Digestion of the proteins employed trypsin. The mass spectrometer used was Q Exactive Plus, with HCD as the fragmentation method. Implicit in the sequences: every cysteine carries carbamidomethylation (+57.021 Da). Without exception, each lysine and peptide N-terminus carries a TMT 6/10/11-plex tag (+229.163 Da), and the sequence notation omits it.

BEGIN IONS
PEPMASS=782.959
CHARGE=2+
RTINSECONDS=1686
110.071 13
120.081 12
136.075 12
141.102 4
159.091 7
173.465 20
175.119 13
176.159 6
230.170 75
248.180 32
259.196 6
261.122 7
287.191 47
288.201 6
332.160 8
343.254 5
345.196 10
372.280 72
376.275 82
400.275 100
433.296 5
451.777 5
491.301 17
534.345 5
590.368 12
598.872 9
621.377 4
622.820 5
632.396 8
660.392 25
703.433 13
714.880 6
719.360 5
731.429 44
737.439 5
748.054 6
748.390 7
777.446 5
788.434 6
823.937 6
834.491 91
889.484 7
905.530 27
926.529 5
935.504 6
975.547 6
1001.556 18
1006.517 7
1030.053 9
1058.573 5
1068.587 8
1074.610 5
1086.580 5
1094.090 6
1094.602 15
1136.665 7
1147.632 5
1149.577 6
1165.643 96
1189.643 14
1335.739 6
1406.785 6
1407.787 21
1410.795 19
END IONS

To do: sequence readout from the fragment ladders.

Since the precursor at m/z 782.959 has charge 2+, its neutral mass is 1563.903 Da.

y series, reading in from the C-terminus, initial value water plus a proton (19.018):
y1 376.275: +357.257 = K(+229.16)
y2 491.301: +115.026 = D
y3 590.368: +99.067 = V
y4 737.439: +147.071 = F
y5 834.491: +97.052 = P
y6 905.530: +71.039 = A
y7 1068.587: +163.057 = Y
y8 1165.643: +97.056 = P
Delta mass, final y ion to intact peptide (MH+): 399.27 = a gap (could be A + V, or G + L/I, after taking off the terminal +229.16, in either order)

b series, read from the N-terminus, starting from a proton (1.007):
b1 287.191: +286.184 = G with the terminal +229.16
b2 400.275: +113.084 = L/I
b4 660.392: +260.117 = a gap (could be L/I + M(+15.99), or P + Y, in either order)
b5 731.429: +71.037 = A
b7 975.547: +244.118 = a gap (could be F + P, or L/I + M, in either order)
b8 1074.610: +99.063 = V
b9 1189.643: +115.033 = D
Subtracting water and the last b ion from MH+: 357.26 = K(+229.16)

Calculated mass 1563.907 Da; matched peptide GIPYAPFVDK. Telling L from I takes more than these masses.

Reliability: 99%
Interpreted peaks: {"y1 +K": 376.275, "y2 +D": 491.301, "y3 +V": 590.368, "y4 +F": 737.439, "y5 +P": 834.491, "y6 +A": 905.530, "y7 +Y": 1068.587, "y8 +P": 1165.643, "b1 +G": 287.191, "b2 +I": 400.275, "b4 +PY": 660.392, "b5 +A": 731.429, "b7 +PF": 975.547, "b8 +V": 1074.610, "b9 +D": 1189.643, "y8-H2O": 1147.632, "a1": 259.196, "a2": 372.280, "a4": 632.396, "a5": 703.433, "internal PY": 261.122, "internal PYA": 332.160, "F immonium": 120.081, "Y immonium": 136.075, "whole tag": 230.170}